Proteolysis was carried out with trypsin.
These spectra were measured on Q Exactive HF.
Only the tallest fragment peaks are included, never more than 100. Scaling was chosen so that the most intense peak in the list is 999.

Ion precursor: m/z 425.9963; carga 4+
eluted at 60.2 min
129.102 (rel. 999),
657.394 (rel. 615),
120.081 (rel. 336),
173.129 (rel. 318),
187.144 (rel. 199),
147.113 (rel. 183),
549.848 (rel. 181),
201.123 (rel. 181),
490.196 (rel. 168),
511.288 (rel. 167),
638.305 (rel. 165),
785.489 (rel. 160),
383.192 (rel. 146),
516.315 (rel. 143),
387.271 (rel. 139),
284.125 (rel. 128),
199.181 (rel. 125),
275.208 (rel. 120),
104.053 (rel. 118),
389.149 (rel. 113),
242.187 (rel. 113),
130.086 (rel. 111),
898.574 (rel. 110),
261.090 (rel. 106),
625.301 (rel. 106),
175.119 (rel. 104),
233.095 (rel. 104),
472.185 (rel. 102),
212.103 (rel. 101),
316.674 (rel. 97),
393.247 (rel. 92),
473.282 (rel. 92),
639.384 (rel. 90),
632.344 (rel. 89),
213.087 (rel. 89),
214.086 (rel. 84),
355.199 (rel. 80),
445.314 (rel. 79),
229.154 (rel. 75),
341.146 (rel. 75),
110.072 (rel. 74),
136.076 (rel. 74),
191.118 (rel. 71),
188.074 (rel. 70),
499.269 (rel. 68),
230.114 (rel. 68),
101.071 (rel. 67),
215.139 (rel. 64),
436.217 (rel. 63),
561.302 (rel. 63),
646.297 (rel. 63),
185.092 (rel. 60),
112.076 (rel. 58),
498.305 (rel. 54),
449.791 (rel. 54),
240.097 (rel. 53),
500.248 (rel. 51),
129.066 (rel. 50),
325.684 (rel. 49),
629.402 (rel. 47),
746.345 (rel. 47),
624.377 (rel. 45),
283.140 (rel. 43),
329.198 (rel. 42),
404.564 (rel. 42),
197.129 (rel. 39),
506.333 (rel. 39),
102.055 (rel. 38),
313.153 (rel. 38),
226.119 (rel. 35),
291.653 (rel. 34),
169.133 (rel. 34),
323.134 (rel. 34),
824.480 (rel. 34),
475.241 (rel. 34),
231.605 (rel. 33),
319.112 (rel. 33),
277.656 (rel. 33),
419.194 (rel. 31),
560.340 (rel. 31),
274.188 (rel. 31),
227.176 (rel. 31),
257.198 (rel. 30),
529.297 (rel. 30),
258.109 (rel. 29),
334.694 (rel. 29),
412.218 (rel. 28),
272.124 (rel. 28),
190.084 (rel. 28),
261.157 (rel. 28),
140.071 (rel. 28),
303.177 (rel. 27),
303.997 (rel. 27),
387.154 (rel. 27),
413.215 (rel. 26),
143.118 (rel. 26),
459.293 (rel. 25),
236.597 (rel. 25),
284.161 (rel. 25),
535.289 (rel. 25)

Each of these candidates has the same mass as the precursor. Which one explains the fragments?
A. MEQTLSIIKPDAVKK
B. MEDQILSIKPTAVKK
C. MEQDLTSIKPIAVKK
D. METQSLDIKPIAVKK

A, MEQTLSIIKPDAVKK.

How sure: very strong, 99%
Identified fragments:
  129.102 y1-H2O
  657.394 y6
  147.113 y1
  549.848 y10 2+
  490.196 b4
  511.288 int PDAVK
  785.489 y7
  383.192 int PDAV
  284.125 int PDA
  275.208 y2
  104.053 imm(M)
  389.149 b3
  130.086 y1-NH3
  898.574 y8
  261.090 b2
  233.095 a2
  472.185 b4-H2O
  393.247 y7 2+
  639.384 y6-H2O
  445.314 y4
  101.071 imm(Q)
  449.791 y8 2+
  329.198 y6 2+
  506.333 y9 2+
  102.055 imm(E)
  560.340 y5
  257.198 y2-H2O
  412.218 int KPDA